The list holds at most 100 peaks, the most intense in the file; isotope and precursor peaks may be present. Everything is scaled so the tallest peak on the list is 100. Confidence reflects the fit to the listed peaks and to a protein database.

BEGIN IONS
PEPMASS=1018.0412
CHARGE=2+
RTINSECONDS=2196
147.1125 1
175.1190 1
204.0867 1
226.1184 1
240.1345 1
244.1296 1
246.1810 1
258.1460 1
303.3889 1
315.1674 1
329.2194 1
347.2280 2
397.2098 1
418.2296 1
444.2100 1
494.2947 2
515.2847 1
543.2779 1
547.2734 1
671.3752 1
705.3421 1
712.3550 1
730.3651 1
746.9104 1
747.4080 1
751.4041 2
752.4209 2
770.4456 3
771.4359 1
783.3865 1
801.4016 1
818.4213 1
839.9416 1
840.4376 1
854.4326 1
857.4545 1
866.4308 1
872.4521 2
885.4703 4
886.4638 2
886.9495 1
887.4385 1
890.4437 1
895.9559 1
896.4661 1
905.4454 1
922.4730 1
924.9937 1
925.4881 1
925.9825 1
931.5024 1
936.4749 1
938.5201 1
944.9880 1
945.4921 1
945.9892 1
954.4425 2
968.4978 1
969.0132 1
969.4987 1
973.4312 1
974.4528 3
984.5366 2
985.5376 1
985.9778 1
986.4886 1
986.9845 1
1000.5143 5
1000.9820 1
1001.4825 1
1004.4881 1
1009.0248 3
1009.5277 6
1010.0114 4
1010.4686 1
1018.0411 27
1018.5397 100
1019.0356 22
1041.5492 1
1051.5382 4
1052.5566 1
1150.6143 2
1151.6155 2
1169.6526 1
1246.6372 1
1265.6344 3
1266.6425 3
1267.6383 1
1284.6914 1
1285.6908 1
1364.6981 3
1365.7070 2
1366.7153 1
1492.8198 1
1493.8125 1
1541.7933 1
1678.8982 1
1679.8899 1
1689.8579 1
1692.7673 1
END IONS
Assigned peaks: 147.11 -> y1+ +K, 246.18 -> y2+ +V, 347.23 -> y3+ +T, 494.29 -> y4+ +F, 751.40 -> y6+ +QE, 866.43 -> y7+ +D, 1051.54 -> y9+ +GK, 1150.61 -> y10+ +V, 1265.63 -> y11+ +D, 1364.70 -> y12+ +V, 1492.82 -> y13+ +K, 746.91 -> y13++, 1678.90 -> y15+ +GE, 839.94 -> y15++, 924.99 -> y17++ +GL, 968.50 -> y18++ +S, 244.13 -> b3+ +VSG, 543.28 -> b6+ +LGE, 671.38 -> b7+ +K, 770.45 -> b8+ +V, 885.47 -> b9+ +D, 984.54 -> b10+ +V, 1041.55 -> b11+ +G, 1169.65 -> b12+ +K, 1284.69 -> b13+ +D, 1541.79 -> b15+ +QE, 944.99 -> b18++ +FTV, 329.22 -> y3-H2O+, 226.12 -> b3-H2O+, 752.42 -> b8-H2O+, 886.95 -> b17-NH3++, 936.47 -> b18-NH3++, 515.28 -> a6+, 1009.02 -> precursor-H2O++, 1009.53 -> precursor-NH3++, 1018.04 -> precursor++, 240.13 -> internal EK-H2O, 258.15 -> internal EK, 315.17 -> internal GEK, 747.41 -> y13++ 13C, 840.44 -> y15++ 13C, 925.49 -> y17++ 13C, 925.98 -> y17++ 13C2, 945.49 -> b18++ 13C, 945.99 -> b18++ 13C2, 985.54 -> b10+ 13C, 1151.62 -> y10+ 13C, 1266.64 -> y11+ 13C, 1267.64 -> y11+ 13C2, 1285.69 -> b13+ 13C, 1365.71 -> y12+ 13C, 1366.72 -> y12+ 13C2, 1493.81 -> y13+ 13C, 1679.89 -> y15+ 13C
Proposed sequence: VSGLGEKVDVGKDQEFTVK (99%)
Molecular formula: C89H147N23O31
Monoisotopic mass: 2034.0633 Da
Mass error: +2.2 ppm
Bond coverage: 16 of 18
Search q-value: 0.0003
Source protein: Filamin-A (FLNA, P21333)
Species: Homo sapiens
Precursor neutral mass: 2034.068 Da

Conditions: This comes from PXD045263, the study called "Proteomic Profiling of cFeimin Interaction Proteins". The sample was sourced from Homo sapiens. The study searches for proteins that bind cFeimin in human skeletal muscle cells. Flag-tagged cFeimin was overexpressed by adenoviral infection in HSkMC cells, pulled down with anti-Flag beads after 48 h of differentiation, and two SDS-PAGE gel regions were analysed by mass spectrometry. The sample: strain: HSkMC; material: skeletal muscle cells; genotype: overexpression of Flag-tagged cFeimin; treatment: adenoviral infection; bait Flag-cFeimin; time: 48 h differentiation; extract: anti-Flag (DYKDDDK) agarose pull-down; fraction: gel region 75-150 kDa. Protease: trypsin. Fragmentation: HCD; instrument: Orbitrap Fusion.